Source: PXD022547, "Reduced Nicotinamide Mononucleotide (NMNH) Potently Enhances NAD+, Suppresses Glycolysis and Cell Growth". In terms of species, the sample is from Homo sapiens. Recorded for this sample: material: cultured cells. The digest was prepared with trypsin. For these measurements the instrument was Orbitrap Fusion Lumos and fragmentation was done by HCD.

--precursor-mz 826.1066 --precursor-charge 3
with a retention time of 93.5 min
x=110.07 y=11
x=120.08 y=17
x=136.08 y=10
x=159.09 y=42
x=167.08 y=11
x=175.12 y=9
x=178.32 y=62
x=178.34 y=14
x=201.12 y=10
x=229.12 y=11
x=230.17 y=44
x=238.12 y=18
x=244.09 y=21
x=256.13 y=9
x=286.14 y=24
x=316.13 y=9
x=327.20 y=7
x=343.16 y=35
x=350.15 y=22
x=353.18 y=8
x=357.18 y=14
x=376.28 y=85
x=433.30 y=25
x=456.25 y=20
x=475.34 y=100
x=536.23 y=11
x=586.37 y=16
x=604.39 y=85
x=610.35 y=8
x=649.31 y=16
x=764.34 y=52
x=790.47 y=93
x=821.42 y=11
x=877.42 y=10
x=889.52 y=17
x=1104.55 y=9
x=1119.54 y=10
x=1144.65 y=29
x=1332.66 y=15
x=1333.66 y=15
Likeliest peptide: IDGAVIPDHWLDPSAVWEVK(tmt) 99%
PTMs: a TMT 6/10/11-plex tag on K20
Calculated monoisotopic mass: 2475.3001 Da
Error: -0.9 ppm
Explained intensity: 79%
Backbone bonds with an ion: 10 of 19
Source protein: DNA ligase 1 (LIG1, P18858)
Position in protein: 826-845
Labelled peaks: 110.07 imm. H; 159.09 imm. W; 201.12 a2; 229.12 b2; 230.17 whole tag; 238.12 internal-PSA-H2O; 244.09 internal-DGA; 256.13 internal-PSA; 286.14 b3; 316.13 internal-WE; 343.16 internal-DGAV; 350.15 internal-PDH; 357.18 b4; 376.28 y1; 456.25 b5; 475.34 y2; 536.23 internal-PDHW; 586.37 y3-H2O; 604.39 y3; 649.31 internal-PDHWL; 764.34 internal-PDHWLD; 790.47 y4; 1104.55 b10; 1144.65 y8; 1332.66 b12; 1333.66 b12 iso1